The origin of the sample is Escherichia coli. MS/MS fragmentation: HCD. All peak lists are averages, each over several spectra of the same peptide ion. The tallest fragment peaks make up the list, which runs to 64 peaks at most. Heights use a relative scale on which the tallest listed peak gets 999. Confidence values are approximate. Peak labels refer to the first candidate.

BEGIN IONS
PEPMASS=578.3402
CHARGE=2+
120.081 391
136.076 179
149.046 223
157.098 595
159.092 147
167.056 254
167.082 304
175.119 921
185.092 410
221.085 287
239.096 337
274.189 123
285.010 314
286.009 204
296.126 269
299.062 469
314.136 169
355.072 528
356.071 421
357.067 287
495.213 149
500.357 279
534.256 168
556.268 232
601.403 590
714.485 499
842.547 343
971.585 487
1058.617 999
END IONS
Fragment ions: 175.119 -> y1, 274.189 -> y2, 500.357 -> y4, 601.403 -> y5, 714.485 -> y6, 842.547 -> y7, 971.585 -> y8, 1058.617 -> y9, 185.092 -> b2, 314.136 -> b3, 167.082 -> b2-H2O, 296.126 -> b3-H2O, 157.098 -> a2
Sequence: PSEQLTLLVR, probability 99%
Mods: none; Matched intensity: 57%; Backbone bonds with an ion: 8 of 9; Source protein: S-adenosylmethionine synthase (metK, P0A817); Protein positions: 322-331; Protein's organism: Escherichia coli